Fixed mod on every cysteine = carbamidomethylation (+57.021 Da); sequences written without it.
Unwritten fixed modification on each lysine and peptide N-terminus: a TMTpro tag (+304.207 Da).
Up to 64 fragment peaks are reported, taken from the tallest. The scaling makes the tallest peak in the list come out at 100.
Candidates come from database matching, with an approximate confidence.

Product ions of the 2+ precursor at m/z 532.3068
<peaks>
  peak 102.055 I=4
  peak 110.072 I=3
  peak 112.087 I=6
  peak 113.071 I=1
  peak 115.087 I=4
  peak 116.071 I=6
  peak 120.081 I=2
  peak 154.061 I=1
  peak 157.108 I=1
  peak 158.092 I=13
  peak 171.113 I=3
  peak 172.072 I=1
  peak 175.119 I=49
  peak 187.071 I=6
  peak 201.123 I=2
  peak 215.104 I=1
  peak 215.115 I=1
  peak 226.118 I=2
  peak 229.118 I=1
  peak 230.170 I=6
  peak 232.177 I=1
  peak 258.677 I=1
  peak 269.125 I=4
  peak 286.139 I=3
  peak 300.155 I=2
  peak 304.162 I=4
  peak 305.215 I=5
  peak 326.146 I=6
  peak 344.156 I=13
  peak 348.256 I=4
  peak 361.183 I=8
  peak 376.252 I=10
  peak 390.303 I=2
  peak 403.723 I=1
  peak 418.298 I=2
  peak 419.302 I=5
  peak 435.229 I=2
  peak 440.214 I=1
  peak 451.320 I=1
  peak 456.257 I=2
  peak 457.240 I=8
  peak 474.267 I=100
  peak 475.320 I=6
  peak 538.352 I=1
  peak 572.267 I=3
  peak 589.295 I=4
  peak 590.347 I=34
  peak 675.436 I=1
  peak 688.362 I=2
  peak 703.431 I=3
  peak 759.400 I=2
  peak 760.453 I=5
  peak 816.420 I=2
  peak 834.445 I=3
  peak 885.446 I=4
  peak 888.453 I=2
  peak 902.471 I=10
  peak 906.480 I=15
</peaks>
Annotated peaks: imm. E (102.06), imm. R-NH3 (112.09), y1-H2O (157.11), y1-NH3 (158.09), int IG (171.11), y1 (175.12), int GE (187.07), int DI-CO (201.12), int VD (215.10), int DI (229.12), int DIG (286.14), int IGE (300.16), y2 (304.16), whole tag (305.22), y3-NH3 (344.16), a1 (348.26), y3 (361.18), b1 (376.25), y4-H2O (456.26), y4-NH3 (457.24), y4 (474.27), b2 (475.32), y5-NH3 (572.27), y5 (589.30), b3 (590.35), a4 (675.44), y6 (688.36), b4 (703.43), b5 (760.45)
Peptide candidates:
1. AVDIGER, probability 99%
PTMs: only the fixed ones; Precursor error: -0.3 ppm; Matched intensity: 76%; From protein: Alanine--glyoxylate aminotransferase (AGXT, P21549); Order not fixed by the main ion series: none

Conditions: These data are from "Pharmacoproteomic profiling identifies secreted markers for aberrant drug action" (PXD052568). The biological material was derived from Homo sapiens. Recorded for this sample: strain: HepaRG. The protease here was trypsin.